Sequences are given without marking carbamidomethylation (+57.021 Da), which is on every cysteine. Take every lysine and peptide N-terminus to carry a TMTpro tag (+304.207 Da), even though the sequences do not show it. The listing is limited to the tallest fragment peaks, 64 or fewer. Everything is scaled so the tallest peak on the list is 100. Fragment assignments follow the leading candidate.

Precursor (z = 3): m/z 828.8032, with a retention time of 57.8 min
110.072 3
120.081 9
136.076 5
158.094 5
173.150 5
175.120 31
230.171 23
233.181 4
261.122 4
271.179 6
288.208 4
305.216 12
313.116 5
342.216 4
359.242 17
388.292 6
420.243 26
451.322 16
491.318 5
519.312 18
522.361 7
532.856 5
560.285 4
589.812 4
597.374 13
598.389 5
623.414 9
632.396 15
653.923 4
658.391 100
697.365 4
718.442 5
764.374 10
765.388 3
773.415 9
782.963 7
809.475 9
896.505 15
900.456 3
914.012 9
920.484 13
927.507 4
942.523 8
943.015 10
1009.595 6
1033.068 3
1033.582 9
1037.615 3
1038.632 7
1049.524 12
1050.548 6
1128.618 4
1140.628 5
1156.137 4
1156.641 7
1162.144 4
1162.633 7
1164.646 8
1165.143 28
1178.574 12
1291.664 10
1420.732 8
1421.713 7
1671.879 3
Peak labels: 175.120 (y_1), 288.208 (y_2), 359.242 (y_3), 658.391 (y_6), 773.415 (y_7), 920.484 (y_8), 1049.524 (y_9), 1178.574 (y_10), 1291.664 (y_11), 1033.068 (y_15++), 420.243 (b_1), 519.312 (b_2), 632.396 (b_3), 532.856 (b_4++), 597.374 (b_5++), 653.923 (b_6++), 718.442 (b_7++), 782.963 (b_8++), 914.012 (b_10++), 942.523 (b_11++), 158.094 (y_1-NH3), 271.179 (y_2-NH3), 342.216 (y_3-NH3), 491.318 (a_2), 120.081 (immonium F), 305.216 (cleaved tag)
Peptide: DVIKEIEEFDGLEALR
P(correct): 99%
Competing matches: -
Modifications: only the fixed ones; Precursor error: +4.4 ppm; Organism: Mus musculus; Residues whose order the peaks leave open: L12-E13

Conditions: Sample species: Mus musculus. Conditions of this sample: material: medial prefrontal cortex. Digestion enzyme: trypsin. Instrument = Orbitrap Fusion Lumos.